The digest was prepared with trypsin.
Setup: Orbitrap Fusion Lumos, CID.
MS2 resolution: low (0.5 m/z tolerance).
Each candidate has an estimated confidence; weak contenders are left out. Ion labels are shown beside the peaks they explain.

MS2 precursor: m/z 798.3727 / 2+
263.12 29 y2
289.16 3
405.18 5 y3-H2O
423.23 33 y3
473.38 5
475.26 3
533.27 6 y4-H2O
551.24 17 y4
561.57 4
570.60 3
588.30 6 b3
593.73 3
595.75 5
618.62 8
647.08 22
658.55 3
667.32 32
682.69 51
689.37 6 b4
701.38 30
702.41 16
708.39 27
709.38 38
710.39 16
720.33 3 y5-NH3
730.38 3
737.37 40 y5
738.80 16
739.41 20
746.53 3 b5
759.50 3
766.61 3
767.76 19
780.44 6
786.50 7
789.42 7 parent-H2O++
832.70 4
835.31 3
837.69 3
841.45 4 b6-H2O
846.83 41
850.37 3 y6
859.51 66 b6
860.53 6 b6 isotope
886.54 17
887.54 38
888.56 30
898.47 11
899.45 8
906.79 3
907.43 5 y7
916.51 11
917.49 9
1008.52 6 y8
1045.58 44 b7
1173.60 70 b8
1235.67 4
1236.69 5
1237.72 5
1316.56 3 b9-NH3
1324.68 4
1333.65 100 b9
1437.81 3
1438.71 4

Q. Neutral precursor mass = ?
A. Taking the proton mass 1.00728 off the m/z and then multiplying by 2 gives 1594.731 Da.

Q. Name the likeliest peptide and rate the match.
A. [+229.1629]-NDETGLWQC[+57.0215]PF
Est. probability: 0.99

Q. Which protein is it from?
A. Transcription elongation factor SPT6 (SUPT6H, Q7KZ85), residues 1190 to 1200.